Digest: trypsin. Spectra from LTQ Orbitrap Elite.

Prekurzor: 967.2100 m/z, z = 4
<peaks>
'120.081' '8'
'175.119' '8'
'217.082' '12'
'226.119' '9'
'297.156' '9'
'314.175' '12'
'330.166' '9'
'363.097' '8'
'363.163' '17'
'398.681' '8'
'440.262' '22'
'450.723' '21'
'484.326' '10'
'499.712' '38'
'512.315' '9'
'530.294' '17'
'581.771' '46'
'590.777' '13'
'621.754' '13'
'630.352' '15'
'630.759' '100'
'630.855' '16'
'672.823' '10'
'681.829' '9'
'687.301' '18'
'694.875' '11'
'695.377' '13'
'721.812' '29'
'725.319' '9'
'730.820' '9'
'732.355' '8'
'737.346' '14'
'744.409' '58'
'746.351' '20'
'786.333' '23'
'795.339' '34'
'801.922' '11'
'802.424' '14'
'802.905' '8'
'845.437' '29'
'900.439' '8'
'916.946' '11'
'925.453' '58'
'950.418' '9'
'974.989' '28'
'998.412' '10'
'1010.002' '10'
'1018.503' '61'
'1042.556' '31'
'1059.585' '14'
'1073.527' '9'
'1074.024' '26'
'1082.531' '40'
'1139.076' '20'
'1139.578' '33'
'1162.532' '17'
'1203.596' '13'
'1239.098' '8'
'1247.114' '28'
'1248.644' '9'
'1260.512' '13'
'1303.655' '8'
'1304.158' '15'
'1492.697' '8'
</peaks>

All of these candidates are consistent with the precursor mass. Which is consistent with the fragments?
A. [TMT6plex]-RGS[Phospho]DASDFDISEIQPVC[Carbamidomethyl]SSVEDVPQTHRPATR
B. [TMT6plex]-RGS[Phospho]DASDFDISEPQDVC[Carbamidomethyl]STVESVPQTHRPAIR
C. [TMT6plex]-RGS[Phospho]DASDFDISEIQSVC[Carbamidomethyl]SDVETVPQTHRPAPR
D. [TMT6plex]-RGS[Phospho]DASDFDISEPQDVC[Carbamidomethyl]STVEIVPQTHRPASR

Answer C: [TMT6plex]-RGS[Phospho]DASDFDISEIQSVC[Carbamidomethyl]SDVETVPQTHRPAPR.

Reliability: confident, 99%
Matched peaks: [(120.081, "imm F"), (175.119, "y1"), (217.082, "int SE"), (226.119, "int PQ"), (314.175, "b4-H3PO4++"), (330.166, "int ISE"), (363.097, "int C[Carbamidomethyl]SD"), (363.163, "b4++"), (398.681, "b5++"), (440.262, "y4"), (450.723, "b7-H3PO4++"), (499.712, "b7++"), (512.315, "b3-H3PO4"), (530.294, "y9++"), (581.771, "b9-H3PO4++"), (621.754, "b9-H2O++"), (630.352, "y11++"), (630.759, "b9++"), (630.855, "y11++ isotope"), (681.829, "b11-H3PO4++"), (687.301, "b10++"), (694.875, "y12++"), (695.377, "y12++ isotope"), (721.812, "b11-H2O++"), (725.319, "b4"), (730.820, "b11++"), (744.409, "y13++"), (746.351, "b12-H3PO4++"), (786.333, "b12-H2O++"), (795.339, "b12++"), (801.922, "y14++"), (802.424, "y14++ isotope"), (845.437, "y15++"), (900.439, "b7-H3PO4"), (916.946, "y16-NH3++"), (925.453, "y16++"), (950.418, "b15-H2O++"), (974.989, "y17++"), (998.412, "b7"), (1018.503, "y18++"), (1042.556, "y9-NH3"), (1059.585, "y9"), (1073.527, "y19-H2O++"), (1074.024, "y19-NH3++"), (1082.531, "y19++"), (1139.076, "y20++"), (1139.578, "y20++ isotope"), (1162.532, "b9-H3PO4"), (1203.596, "y21++"), (1247.114, "y22++"), (1260.512, "b9"), (1303.655, "y23++"), (1304.158, "y23++ isotope")]